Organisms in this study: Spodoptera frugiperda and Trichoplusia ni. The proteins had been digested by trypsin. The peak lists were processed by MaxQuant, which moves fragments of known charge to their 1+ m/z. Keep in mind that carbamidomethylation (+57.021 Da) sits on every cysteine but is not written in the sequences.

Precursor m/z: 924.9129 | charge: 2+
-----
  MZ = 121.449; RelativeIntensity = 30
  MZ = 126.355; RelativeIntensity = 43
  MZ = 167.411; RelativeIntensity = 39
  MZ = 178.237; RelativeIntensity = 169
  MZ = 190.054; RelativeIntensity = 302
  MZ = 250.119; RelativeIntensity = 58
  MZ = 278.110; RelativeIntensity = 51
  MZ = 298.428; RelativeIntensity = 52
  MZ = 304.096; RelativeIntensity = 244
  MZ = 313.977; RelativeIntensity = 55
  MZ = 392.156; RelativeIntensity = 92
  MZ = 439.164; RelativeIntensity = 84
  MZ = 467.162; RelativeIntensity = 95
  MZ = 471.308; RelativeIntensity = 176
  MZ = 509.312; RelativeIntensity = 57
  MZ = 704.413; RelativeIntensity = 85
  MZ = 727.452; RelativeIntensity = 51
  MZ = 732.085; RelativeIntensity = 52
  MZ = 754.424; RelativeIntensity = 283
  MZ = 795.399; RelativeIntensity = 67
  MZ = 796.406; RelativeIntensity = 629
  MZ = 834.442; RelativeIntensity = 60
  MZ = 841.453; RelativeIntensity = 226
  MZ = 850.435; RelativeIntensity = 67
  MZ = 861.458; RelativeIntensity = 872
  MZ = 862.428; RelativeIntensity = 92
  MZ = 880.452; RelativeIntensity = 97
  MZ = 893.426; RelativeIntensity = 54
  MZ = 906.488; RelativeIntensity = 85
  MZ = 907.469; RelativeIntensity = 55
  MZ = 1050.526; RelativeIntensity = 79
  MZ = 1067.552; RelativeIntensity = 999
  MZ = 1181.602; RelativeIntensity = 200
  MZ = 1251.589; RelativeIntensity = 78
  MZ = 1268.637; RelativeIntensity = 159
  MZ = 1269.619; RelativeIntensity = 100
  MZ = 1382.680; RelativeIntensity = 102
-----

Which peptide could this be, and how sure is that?
[+42.0106]-M[+15.9949]NYNSNPESPADRPAK
Estimated probability: 99%
Close rivals: none found

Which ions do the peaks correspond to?
  471.308 y4
  754.424 y7
  841.453 y8
  1067.552 y10
  1181.602 y11
  1268.637 y12
  1382.680 y13
  190.054 b1
  304.096 b2
  467.162 b3
  1050.526 y10-NH3
  1251.589 y12-NH3
  439.164 a3
  392.156 internal NYN

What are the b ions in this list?
b1, b2 and b3.

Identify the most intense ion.
The peak at m/z 1067.552 is assigned to y10, which represents the last 10 residues (PESPADRPAK), charge 1+.

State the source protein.
Plasmolipin-like (LOC113501480, A0A7E5WCK0, Trichoplusia ni), residues 1 to 16.

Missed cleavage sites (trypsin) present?
No site was missed.